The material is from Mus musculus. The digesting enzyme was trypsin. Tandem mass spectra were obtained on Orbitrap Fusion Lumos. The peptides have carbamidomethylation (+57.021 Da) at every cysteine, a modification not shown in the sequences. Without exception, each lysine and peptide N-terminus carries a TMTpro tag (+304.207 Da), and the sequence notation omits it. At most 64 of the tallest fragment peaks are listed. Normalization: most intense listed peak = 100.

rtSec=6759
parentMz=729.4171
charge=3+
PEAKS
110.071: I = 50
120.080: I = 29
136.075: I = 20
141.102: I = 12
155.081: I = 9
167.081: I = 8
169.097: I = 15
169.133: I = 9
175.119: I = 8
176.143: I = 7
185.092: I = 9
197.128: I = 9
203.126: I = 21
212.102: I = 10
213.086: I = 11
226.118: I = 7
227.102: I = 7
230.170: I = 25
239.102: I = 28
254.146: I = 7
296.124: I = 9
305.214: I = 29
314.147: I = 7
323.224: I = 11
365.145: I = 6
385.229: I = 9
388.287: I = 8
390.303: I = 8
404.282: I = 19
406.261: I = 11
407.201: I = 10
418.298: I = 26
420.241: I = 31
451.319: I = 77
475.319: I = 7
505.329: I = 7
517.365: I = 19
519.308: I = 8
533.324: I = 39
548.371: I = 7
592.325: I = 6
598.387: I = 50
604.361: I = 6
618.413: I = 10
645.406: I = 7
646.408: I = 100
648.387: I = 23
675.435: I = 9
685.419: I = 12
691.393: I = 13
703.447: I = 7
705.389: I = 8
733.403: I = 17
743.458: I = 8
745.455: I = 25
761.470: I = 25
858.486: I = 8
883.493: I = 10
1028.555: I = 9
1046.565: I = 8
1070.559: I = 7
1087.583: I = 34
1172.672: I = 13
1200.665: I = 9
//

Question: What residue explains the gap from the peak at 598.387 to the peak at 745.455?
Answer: The distance between the peaks is 147.068, which fits the residue mass of phenylalanine (F), 147.068.

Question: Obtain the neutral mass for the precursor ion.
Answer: 2185.229 Da, i.e. (m/z − 1.00728) × 3.

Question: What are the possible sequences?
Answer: DILPDTSLGGPAFFK
Certainty: 99%

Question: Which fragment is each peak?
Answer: y1 at 451.319, y2 at 598.387, y3 at 745.455, b1 at 420.241, b2 at 533.324, b3 at 646.408, b4 at 743.458, b5 at 858.486, b7 at 1046.565, b7-H2O at 1028.555, a2 at 505.329, a3 at 618.413, int GGP at 212.102, int GPA at 226.118, F immonium at 120.080, cleaved tag at 305.214